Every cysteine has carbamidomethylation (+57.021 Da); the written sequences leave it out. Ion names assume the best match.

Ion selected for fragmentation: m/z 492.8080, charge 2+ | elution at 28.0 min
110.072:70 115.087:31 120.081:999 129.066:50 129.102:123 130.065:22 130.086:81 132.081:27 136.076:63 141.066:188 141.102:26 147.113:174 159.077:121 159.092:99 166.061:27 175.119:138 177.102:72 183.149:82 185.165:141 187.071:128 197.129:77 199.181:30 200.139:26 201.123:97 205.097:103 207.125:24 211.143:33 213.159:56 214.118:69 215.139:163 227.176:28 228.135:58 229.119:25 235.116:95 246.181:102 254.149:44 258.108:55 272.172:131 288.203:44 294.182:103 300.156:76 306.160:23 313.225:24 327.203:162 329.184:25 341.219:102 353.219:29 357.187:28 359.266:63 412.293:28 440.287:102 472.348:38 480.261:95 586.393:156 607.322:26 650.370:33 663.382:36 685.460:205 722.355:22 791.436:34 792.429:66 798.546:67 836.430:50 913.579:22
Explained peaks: 147.11 is y1 +K | 246.18 is y2 +V | 359.27 is y3 +L | 472.35 is y4 +L | 586.39 is y5 +N | 685.46 is y6 +V | 798.55 is y7 +I | 913.58 is y8 +D | 187.07 is b2 +AD | 300.16 is b3 +I | 129.10 is y1-18 | 130.09 is y1-17 | 159.08 is a2 | 327.20 is int IVN | 341.22 is int NLL | 440.29 is int IVNL
Proposed peptide: ADIVNLLVK
Estimated confidence: high, 99%
Modified residues: none
Formula: C45H81N11O13
Monoisotopic mass: 983.6015 Da
Error: -0.1 ppm
Cleavages seen: 8 of 8
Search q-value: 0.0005
Residues the ladder does not order: none

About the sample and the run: For digestion, trypsin was used. MS used: Q Exactive.